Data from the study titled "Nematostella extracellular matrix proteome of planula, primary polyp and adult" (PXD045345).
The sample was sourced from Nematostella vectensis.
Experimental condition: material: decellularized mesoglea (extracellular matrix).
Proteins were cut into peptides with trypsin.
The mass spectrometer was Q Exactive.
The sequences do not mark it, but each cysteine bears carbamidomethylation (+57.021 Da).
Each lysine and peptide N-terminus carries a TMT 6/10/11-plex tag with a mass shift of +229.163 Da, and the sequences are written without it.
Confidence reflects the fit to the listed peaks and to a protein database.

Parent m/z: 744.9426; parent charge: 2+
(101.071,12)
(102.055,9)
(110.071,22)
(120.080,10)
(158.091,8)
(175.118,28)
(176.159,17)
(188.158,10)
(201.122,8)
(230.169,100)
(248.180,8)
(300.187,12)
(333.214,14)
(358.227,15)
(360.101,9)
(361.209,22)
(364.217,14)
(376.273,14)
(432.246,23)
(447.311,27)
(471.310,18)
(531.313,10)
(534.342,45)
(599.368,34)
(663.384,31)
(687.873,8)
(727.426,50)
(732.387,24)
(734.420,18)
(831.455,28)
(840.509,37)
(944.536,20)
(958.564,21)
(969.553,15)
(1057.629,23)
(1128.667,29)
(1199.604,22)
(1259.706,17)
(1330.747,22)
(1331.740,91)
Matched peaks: y1 at 175.118; y9 at 958.564; y11 at 1128.667; b1 at 361.209; b2 at 432.246; b3 at 531.313; b5 at 732.387; b6 at 831.455; b7 at 944.536; b8 at 1057.629; y1-NH3 at 158.091; a1 at 333.214; tag ion at 230.169
Putative peptide: MAVSNVLISGLR, very strong
Chemical formula: C62[13C]4H118N17[15N]O18S | Theoretical neutral mass: 1487.8697 Da | Backbone bonds with an ion: 8 of 11 | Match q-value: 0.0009 | Neutral mass: 1487.871 Da | Order not fixed by the main ion series: S4-N5, S9-L11